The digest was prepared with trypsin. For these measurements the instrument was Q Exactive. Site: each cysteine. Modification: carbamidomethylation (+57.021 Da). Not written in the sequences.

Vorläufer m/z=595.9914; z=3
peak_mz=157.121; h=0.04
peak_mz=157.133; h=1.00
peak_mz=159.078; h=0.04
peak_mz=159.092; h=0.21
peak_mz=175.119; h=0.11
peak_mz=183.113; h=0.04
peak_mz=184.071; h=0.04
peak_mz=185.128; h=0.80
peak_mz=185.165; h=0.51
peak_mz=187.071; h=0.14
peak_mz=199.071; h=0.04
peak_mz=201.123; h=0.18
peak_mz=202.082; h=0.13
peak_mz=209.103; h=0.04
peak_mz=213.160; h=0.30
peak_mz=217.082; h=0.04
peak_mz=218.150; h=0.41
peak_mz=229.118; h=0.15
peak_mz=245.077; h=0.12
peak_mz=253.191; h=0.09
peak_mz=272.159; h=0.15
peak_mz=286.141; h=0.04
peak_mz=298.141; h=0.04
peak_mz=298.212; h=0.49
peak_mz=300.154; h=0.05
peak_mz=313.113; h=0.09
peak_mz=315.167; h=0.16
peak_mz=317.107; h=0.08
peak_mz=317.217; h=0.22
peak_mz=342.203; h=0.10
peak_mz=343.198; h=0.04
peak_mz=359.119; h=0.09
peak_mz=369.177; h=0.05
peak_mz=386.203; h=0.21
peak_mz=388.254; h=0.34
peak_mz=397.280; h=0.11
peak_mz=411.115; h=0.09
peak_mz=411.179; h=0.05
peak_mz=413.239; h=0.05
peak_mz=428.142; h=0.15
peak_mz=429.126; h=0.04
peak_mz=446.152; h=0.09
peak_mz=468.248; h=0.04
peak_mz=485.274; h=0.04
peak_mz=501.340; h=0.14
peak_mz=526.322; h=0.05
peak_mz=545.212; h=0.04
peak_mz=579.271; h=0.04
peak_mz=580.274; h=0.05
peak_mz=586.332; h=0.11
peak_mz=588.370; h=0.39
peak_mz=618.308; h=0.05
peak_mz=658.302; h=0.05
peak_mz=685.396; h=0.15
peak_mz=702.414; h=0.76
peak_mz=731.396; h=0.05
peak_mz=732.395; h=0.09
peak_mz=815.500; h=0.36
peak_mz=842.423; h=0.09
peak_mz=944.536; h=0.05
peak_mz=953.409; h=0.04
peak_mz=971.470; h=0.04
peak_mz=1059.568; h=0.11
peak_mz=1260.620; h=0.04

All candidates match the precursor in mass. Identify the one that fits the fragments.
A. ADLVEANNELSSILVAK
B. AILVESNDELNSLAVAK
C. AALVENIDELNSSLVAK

Choice B (AILVESNDELNSLAVAK). b and y ions that find a matching peak: 4 for A, 15 for B and 2 for C.

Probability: 0.99
Assignments: 157.133 [a2] | 184.071 [int. SN-H2O] | 185.128 [b2] | 185.165 [int. LV-CO] | 199.071 [int. ES-H2O] | 201.123 [y2-NH3] | 202.082 [int. SN] | 213.160 [int. LV] | 217.082 [int. ES] | 218.150 [y2] | 229.118 [int. VE] | 245.077 [int. DE] | 272.159 [int. SLA] | 298.212 [b3] | 315.167 [int. LNS] | 317.107 [int. SND] | 317.217 [y3] | 342.203 [int. LVE] | 343.198 [y7-NH3^2] | 359.119 [int. NDE] | 386.203 [int. NSLA] | 388.254 [y4] | 397.280 [b4] | 446.152 [int. ESND] | 501.340 [y5] | 526.322 [b5] | 588.370 [y6] | 685.396 [y7-NH3] | 702.414 [y7] | 815.500 [y8] | 842.423 [b8] | 944.536 [y9] | 971.470 [b9] | 1059.568 [y10]